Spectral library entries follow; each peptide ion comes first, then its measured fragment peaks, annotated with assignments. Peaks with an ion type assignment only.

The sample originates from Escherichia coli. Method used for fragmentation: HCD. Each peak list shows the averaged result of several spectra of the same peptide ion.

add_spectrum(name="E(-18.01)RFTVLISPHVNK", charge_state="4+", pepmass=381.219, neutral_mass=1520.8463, moz=np.array([110.072, 120.081, 129.103, 130.087, 147.113, 249.145, 261.157, 268.141, 297.672, 304.141, 322.151, 341.188, 360.226, 387.215, 415.209, 421.218, 435.237, 488.258, 497.284, 516.258, 587.332, 594.337, 615.327, 681.370]), RelativeIntensity=np.array([61, 97, 100, 33, 52, 32, 26, 66, 52, 21, 34, 29, 27, 18, 31, 16, 52, 31, 49, 99, 44, 67, 54, 65]), assignment=["Imm-H", "Imm-F", "y(1)-H2O", "y(1)-NH3", "y(1)", "y(4)++", "y(2)", "b(2)", "y(5)++", "int SPH-H2O", "int SPH", "y(6)++", "y(3)", "a(3)", "b(3)", "int SPHV", "int ISPH", "a(4)", "y(4)", "b(4)", "a(5)", "y(5)", "b(5)", "y(6)"])
Assignment confidence: 0.99